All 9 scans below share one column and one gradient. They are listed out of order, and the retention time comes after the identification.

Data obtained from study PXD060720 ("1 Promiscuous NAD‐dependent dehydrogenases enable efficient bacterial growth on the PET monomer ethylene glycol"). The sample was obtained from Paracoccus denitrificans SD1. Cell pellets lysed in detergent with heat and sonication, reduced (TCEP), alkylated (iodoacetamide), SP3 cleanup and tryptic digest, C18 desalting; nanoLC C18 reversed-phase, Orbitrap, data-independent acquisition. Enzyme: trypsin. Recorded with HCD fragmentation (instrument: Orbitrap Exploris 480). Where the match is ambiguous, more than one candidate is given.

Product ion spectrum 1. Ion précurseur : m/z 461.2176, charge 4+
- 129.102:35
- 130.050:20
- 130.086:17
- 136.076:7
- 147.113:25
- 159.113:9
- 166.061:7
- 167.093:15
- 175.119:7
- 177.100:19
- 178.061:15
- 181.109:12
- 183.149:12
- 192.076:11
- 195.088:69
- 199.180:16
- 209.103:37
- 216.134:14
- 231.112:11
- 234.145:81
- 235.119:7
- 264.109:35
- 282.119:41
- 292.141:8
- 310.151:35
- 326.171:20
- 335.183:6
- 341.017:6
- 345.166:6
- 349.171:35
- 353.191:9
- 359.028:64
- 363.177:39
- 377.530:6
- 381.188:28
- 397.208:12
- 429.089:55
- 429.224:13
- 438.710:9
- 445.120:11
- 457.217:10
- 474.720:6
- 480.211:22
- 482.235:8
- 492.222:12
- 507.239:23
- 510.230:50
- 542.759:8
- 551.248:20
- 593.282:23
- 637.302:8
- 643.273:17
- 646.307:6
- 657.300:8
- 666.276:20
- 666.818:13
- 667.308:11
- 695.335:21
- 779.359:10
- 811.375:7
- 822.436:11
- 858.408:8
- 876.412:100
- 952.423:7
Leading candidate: GHSVEFTAHPLDAMDSK (0.99)
Interpreted peaks: 147.11 is y_1 +K, 234.15 is y_2 +S, 349.17 is y_3 +D, 480.21 is y_4 +M, 551.25 is y_5 +A, 666.28 is y_6 +D, 779.36 is y_7 +L, 876.41 is y_8 +P, 438.71 is y_8 2+, 507.24 is y_9 2+ +H, 542.76 is y_10 2+ +A, 593.28 is y_11 2+ +T, 666.82 is y_12 2+ +F, 195.09 is b_2 +GH, 282.12 is b_3 +S, 381.19 is b_4 +V, 510.23 is b_5 +E, 657.30 is b_6 +F, 646.31 is b_12 2+, 129.10 is y_1-H2O, 130.09 is y_1-NH3, 216.13 is y_2-H2O, 858.41 is y_8-H2O, 264.11 is b_3-H2O, 363.18 is b_4-H2O, 492.22 is b_5-H2O, 811.38 is b_8-H2O, 474.72 is b_9-H2O 2+, 637.30 is b_12-H2O 2+, 167.09 is a_2, 353.19 is a_4, 482.24 is a_5, 181.11 is int AH-CO, 209.10 is int AH, 235.12 is int HP, 292.14 is int TAH-H2O, 310.15 is int TAH, 326.17 is int PLD, 397.21 is int PLDA, 457.22 is int FTAH, 643.27 is int PLDAMD
RT: 42.9 min

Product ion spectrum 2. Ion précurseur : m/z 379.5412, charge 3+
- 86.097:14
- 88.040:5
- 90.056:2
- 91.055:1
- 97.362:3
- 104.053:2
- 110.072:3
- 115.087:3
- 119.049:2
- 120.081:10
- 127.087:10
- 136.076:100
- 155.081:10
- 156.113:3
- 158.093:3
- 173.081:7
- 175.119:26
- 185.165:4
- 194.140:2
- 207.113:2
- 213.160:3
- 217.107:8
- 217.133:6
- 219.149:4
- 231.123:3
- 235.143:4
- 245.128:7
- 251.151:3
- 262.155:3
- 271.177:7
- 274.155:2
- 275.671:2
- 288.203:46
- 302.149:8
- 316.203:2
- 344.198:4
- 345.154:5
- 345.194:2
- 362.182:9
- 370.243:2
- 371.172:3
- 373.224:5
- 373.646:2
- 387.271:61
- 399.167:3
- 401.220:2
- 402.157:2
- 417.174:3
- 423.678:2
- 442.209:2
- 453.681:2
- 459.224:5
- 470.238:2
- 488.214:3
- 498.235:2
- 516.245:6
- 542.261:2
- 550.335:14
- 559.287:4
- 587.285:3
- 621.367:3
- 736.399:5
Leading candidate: GPFVDAYVLR (0.99)
Interpreted peaks: 175.12 is y_1 +R, 288.20 is y_2 +L, 387.27 is y_3 +V, 194.14 is y_3 2+, 550.34 is y_4 +Y, 275.67 is y_4 2+, 621.37 is y_5 +A, 736.40 is y_6 +D, 155.08 is b_2 +GP, 302.15 is b_3 +F, 401.22 is b_4 +V, 516.25 is b_5 +D, 587.29 is b_6 +A, 158.09 is y_1-NH3, 271.18 is y_2-NH3, 370.24 is y_3-NH3, 498.24 is b_5-H2O, 127.09 is a_2, 274.16 is a_3, 373.22 is a_4, 559.29 is a_6, 185.17 is int VL-CO, 213.16 is int VL, 217.13 is int PF-CO, 245.13 is int PF, 344.20 is int PFV, 459.22 is int PFVD, 86.10 is imm(L/I), 88.04 is imm(D), 120.08 is imm(F), 136.08 is imm(Y)
RT: 65.3 min

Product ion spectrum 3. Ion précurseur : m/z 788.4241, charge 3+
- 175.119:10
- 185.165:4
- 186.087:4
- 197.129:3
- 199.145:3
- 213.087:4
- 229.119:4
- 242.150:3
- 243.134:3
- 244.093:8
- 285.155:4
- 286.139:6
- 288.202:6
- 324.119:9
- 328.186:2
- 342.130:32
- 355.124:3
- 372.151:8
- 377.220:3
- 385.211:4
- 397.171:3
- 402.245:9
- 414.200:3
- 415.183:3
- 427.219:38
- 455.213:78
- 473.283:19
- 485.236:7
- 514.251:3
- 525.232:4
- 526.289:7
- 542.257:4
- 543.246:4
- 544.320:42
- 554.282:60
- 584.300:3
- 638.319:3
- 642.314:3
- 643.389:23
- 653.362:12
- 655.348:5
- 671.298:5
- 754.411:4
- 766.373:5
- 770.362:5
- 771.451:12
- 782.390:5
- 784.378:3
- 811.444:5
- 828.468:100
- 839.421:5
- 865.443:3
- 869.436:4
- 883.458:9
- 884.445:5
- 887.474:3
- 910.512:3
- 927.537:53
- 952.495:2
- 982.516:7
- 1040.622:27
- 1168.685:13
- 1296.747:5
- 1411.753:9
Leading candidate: (pyro)-QTEIVVEGIDQQLVGQVAANIR (0.99)
Interpreted peaks: 175.12 is y_1 +R, 288.20 is y_2 +I, 402.25 is y_3 +N, 473.28 is y_4 +A, 544.32 is y_5 +A, 643.39 is y_6 +V, 771.45 is y_7 +Q, 828.47 is y_8 +G, 927.54 is y_9 +V, 1040.62 is y_10 +L, 1168.69 is y_11 +Q, 1296.75 is y_12 +Q, 1411.75 is y_13 +D, 213.09 is b_2 +(pyro)-QT, 342.13 is b_3 +E, 455.21 is b_4 +I, 554.28 is b_5 +V, 782.39 is b_7 +VE, 839.42 is b_8 +G, 952.50 is b_9 +I, 811.44 is y_8-NH3, 910.51 is y_9-NH3, 324.12 is b_3-H2O, 427.22 is a_4, 526.29 is a_5, 186.09 is int GQ, 199.15 is int VV, 229.12 is int VE, 242.15 is int QL, 243.13 is int EI, 244.09 is int DQ, 285.16 is int VGQ, 286.14 is int VEG, 328.19 is int VVE, 372.15 is int DQQ, 385.21 is int VVEG, 414.20 is int GIDQ, 415.18 is int EGID, 485.24 is int IDQQ
RT: 107.7 min

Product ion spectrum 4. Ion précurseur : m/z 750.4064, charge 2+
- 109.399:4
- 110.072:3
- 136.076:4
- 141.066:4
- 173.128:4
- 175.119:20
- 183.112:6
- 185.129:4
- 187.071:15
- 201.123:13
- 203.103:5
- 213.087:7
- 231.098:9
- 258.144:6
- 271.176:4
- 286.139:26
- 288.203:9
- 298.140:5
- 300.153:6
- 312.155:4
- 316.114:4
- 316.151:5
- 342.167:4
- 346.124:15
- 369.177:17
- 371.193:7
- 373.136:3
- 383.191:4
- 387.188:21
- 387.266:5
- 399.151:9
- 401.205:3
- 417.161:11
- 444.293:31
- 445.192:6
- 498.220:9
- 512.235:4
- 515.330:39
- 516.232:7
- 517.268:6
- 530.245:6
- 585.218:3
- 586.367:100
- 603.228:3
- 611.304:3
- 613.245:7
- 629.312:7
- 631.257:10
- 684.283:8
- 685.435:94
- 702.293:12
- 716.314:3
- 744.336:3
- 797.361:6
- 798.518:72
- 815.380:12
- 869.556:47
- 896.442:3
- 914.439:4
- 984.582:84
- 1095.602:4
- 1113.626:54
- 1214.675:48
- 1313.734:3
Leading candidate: ADVTEDALVAAGVIR (0.99)
Interpreted peaks: 175.12 is y_1 +R, 288.20 is y_2 +I, 444.29 is y_4 +GV, 515.33 is y_5 +A, 586.37 is y_6 +A, 685.44 is y_7 +V, 798.52 is y_8 +L, 869.56 is y_9 +A, 984.58 is y_10 +D, 1113.63 is y_11 +E, 1214.68 is y_12 +T, 1313.73 is y_13 +V, 187.07 is b_2 +AD, 286.14 is b_3 +V, 387.19 is b_4 +T, 516.23 is b_5 +E, 631.26 is b_6 +D, 702.29 is b_7 +A, 815.38 is b_8 +L, 914.44 is b_9 +V, 271.18 is y_2-NH3, 369.18 is b_4-H2O, 498.22 is b_5-H2O, 613.25 is b_6-H2O, 684.28 is b_7-H2O, 797.36 is b_8-H2O, 896.44 is b_9-H2O, 258.14 is a_3, 173.13 is int VT-CO, 183.11 is int VT-H2O, 185.13 is int AL, 201.12 is int VT, 203.10 is int TE-CO, 213.09 is int TE-H2O, 231.10 is int TE, 298.14 is int DVT-H2O, 300.15 is int DAL, 316.11 is int EDA, 316.15 is int DVT, 346.12 is int TED, 417.16 is int TEDA, 445.19 is int DVTE
RT: 75.0 min

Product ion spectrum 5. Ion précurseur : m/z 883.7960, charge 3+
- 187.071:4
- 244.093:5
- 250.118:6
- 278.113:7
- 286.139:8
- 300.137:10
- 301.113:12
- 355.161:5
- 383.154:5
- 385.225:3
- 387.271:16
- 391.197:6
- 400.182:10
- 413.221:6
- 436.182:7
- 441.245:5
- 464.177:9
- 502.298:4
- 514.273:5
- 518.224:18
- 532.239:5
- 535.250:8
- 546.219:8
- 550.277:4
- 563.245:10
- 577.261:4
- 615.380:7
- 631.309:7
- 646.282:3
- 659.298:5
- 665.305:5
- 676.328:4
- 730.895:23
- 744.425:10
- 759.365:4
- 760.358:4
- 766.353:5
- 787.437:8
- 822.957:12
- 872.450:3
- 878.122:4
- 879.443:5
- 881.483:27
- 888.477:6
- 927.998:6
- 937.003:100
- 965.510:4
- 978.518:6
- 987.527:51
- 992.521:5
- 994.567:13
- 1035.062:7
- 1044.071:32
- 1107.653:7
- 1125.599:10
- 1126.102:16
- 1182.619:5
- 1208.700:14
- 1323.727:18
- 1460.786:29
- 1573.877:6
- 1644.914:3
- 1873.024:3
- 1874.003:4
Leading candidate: VGENYLTPMAIHDTLIHEIDVLR (0.99)
Interpreted peaks: 387.27 is y_3 +VLR, 502.30 is y_4 +D, 615.38 is y_5 +I, 744.43 is y_6 +E, 881.48 is y_7 +H, 441.25 is y_7 2+, 994.57 is y_8 +I, 1107.65 is y_9 +L, 1208.70 is y_10 +T, 1323.73 is y_11 +D, 1460.79 is y_12 +H, 730.90 is y_12 2+, 1573.88 is y_13 +I, 787.44 is y_13 2+, 1644.91 is y_14 +A, 822.96 is y_14 2+, 888.48 is y_15 2+ +M, 937.00 is y_16 2+ +P, 987.53 is y_17 2+ +T, 1044.07 is y_18 2+ +L, 1125.60 is y_19 2+ +Y, 1182.62 is y_20 2+ +N, 286.14 is b_3 +VGE, 400.18 is b_4 +N, 563.25 is b_5 +Y, 676.33 is b_6 +L, 928.00 is y_16-H2O 2+, 978.52 is y_17-H2O 2+, 1035.06 is y_18-H2O 2+, 383.15 is b_4-NH3, 546.22 is b_5-NH3, 659.30 is b_6-NH3, 759.37 is b_7-H2O, 760.36 is b_7-NH3, 535.25 is a_5, 878.12 is prec-NH3 3+, 187.07 is int GE, 244.09 is int EN, 250.12 is int NY-CO, 278.11 is int NY, 300.14 is int PMA, 301.11 is int GEN, 391.20 is int NYL, 413.22 is int PMAI, 464.18 is int GENY, 550.28 is int PMAIH, 665.31 is int PMAIHD, 1126.10 is y_19 2+ M+1
RT: 103.4 min

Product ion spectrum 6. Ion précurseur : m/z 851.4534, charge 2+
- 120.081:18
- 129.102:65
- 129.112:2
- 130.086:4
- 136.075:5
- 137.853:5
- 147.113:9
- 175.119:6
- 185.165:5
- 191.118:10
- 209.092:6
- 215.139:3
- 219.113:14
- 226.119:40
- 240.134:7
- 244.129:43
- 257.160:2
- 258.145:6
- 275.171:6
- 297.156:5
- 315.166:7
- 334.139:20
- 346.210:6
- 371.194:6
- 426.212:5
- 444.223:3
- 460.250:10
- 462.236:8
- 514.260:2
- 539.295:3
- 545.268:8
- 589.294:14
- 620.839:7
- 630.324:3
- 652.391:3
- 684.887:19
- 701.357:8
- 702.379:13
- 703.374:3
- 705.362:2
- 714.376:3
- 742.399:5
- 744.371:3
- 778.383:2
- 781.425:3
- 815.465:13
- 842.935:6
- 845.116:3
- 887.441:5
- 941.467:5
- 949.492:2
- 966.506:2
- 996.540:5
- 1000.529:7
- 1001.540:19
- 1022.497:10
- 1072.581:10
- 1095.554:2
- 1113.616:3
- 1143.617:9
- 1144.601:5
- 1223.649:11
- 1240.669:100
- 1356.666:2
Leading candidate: FADKPAAWLLENAQK (0.99)
Interpreted peaks: 147.11 is y_1 +K, 275.17 is y_2 +Q, 346.21 is y_3 +A, 460.25 is y_4 +N, 589.29 is y_5 +E, 702.38 is y_6 +L, 815.47 is y_7 +L, 1001.54 is y_8 +W, 1072.58 is y_9 +A, 1143.62 is y_10 +A, 1240.67 is y_11 +P, 620.84 is y_11 2+, 684.89 is y_12 2+ +K, 742.40 is y_13 2+ +D, 219.11 is b_2 +FA, 334.14 is b_3 +D, 462.24 is b_4 +K, 630.32 is b_6 +PA, 701.36 is b_7 +A, 887.44 is b_8 +W, 444.22 is b_8 2+, 1000.53 is b_9 +L, 1113.62 is b_10 +L, 714.38 is b_13 2+ +ENA, 129.10 is y_1-H2O, 130.09 is y_1-NH3, 257.16 is y_2-H2O, 258.15 is y_2-NH3, 1223.65 is y_11-NH3, 705.36 is b_13-H2O 2+, 191.12 is a_2, 842.94 is prec-NH3 2+, 240.13 is int PAA, 244.13 is int DK, 315.17 is int ADK, 426.21 is int PAAW, 539.30 is int PAAWL, 120.08 is imm(F)
RT: 66.6 min

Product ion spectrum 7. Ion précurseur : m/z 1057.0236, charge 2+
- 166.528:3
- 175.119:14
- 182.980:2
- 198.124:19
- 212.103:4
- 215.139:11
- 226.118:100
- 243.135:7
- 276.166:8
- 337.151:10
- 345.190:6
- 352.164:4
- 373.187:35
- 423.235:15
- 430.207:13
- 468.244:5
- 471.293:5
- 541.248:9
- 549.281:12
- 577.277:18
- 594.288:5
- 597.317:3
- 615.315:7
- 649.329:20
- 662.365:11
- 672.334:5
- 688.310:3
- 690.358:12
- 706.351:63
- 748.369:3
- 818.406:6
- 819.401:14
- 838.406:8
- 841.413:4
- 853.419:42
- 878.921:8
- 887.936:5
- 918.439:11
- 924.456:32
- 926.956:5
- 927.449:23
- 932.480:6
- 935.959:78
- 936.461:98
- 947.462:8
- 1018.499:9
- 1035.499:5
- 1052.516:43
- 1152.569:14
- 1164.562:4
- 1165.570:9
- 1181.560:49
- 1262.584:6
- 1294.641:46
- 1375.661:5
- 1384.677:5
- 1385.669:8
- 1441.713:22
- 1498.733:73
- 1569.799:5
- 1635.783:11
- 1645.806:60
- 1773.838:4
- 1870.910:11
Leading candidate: LEPQFGFLEQAFGPEFTR (0.99)
Interpreted peaks: 175.12 is y_1 +R, 276.17 is y_2 +T, 423.24 is y_3 +F, 649.33 is y_5 +PE, 706.35 is y_6 +G, 853.42 is y_7 +F, 924.46 is y_8 +A, 1052.52 is y_9 +Q, 1181.56 is y_10 +E, 1294.64 is y_11 +L, 1441.71 is y_12 +F, 1498.73 is y_13 +G, 1645.81 is y_14 +F, 1870.91 is y_16 +PQ, 935.96 is y_16 2+, 243.14 is b_2 +LE, 468.24 is b_4 +PQ, 615.32 is b_5 +F, 672.33 is b_6 +G, 819.40 is b_7 +F, 932.48 is b_8 +L, 878.92 is y_15-NH3 2+, 926.96 is y_16-H2O 2+, 927.45 is y_16-NH3 2+, 215.14 is a_2, 198.12 is int PQ-CO, 226.12 is int PQ, 352.16 is int FGF, 373.19 is int PQF, 430.21 is int PQFG, 577.28 is int PQFGF, 690.36 is int PQFGFL, 936.46 is y_16 2+ M+1
RT: 105.7 min

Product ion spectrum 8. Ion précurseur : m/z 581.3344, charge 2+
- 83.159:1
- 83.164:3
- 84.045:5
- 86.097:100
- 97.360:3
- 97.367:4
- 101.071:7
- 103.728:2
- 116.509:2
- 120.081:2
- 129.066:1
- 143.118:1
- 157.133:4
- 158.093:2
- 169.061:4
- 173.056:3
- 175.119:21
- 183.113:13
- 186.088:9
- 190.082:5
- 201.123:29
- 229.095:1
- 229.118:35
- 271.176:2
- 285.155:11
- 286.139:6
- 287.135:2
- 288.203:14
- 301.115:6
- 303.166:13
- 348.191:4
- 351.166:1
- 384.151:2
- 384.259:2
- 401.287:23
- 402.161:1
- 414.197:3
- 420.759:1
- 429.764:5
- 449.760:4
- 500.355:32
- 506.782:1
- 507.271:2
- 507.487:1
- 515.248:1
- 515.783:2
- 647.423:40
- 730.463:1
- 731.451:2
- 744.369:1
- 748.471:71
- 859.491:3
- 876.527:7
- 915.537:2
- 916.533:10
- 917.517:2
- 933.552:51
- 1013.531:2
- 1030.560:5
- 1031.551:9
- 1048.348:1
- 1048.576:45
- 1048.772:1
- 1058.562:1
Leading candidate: LDGQTFVIIR (0.99)
Interpreted peaks: 175.12 is y_1 +R, 288.20 is y_2 +I, 401.29 is y_3 +I, 500.36 is y_4 +V, 647.42 is y_5 +F, 748.47 is y_6 +T, 876.53 is y_7 +Q, 933.55 is y_8 +G, 1048.58 is y_9 +D, 229.12 is b_2 +LD, 286.14 is b_3 +G, 414.20 is b_4 +Q, 515.25 is b_5 +T, 158.09 is y_1-NH3, 271.18 is y_2-NH3, 384.26 is y_3-NH3, 730.46 is y_6-H2O, 731.45 is y_6-NH3, 429.76 is y_7-H2O 2+, 915.54 is y_8-H2O, 1030.56 is y_9-H2O, 1031.55 is y_9-NH3, 515.78 is y_9-H2O 2+, 201.12 is a_2, 173.06 is int DG, 186.09 is int GQ, 287.14 is int GQT, 301.12 is int DGQ, 348.19 is int TFV, 402.16 is int DGQT, 84.05 is imm(Q-NH3), 86.10 is imm(L/I), 101.07 is imm(Q), 120.08 is imm(F)
RT: 63.1 min

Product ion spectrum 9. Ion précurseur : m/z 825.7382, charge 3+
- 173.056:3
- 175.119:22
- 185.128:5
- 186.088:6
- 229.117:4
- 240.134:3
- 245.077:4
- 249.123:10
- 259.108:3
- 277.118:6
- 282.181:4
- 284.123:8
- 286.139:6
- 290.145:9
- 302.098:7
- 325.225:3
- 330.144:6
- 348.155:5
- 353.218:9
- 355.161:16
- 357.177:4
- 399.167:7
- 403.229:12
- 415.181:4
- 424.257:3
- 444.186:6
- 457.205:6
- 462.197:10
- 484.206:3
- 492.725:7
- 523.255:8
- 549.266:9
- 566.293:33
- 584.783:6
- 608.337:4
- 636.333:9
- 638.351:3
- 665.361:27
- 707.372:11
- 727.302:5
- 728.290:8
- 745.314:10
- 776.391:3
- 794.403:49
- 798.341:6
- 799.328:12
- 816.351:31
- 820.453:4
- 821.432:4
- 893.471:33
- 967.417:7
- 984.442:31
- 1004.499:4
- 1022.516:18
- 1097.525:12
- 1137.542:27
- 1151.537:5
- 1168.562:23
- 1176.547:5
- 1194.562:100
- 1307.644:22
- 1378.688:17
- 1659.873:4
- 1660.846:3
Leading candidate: EFANPGEAPAIAIGDEVEVYLDR (0.99)
Interpreted peaks: 175.12 is y_1 +R, 290.15 is y_2 +D, 403.23 is y_3 +L, 566.29 is y_4 +Y, 665.36 is y_5 +V, 794.40 is y_6 +E, 893.47 is y_7 +V, 1022.52 is y_8 +E, 1137.54 is y_9 +D, 1194.56 is y_10 +G, 1307.64 is y_11 +I, 1378.69 is y_12 +A, 277.12 is b_2 +EF, 348.16 is b_3 +A, 462.20 is b_4 +N, 745.31 is b_7 +PGE, 816.35 is b_8 +A, 984.44 is b_10 +PA, 1097.53 is b_11 +I, 1168.56 is b_12 +A, 549.27 is y_4-NH3, 776.39 is y_6-H2O, 1004.50 is y_8-H2O, 1176.55 is y_10-H2O, 821.43 is y_15-H2O 2+, 259.11 is b_2-H2O, 330.14 is b_3-H2O, 444.19 is b_4-H2O, 727.30 is b_7-H2O, 728.29 is b_7-NH3, 798.34 is b_8-H2O, 799.33 is b_8-NH3, 967.42 is b_10-NH3, 1151.54 is b_12-NH3, 249.12 is a_2, 173.06 is int GD, 185.13 is int AI, 186.09 is int AN, 229.12 is int EV, 240.13 is int APA, 245.08 is int DE, 282.18 is int PAI, 284.12 is int PGE, 286.14 is int IGD, 302.10 is int GDE, 353.22 is int APAI, 355.16 is int PGEA, 357.18 is int AIGD, 415.18 is int IGDE
RT: 106.5 min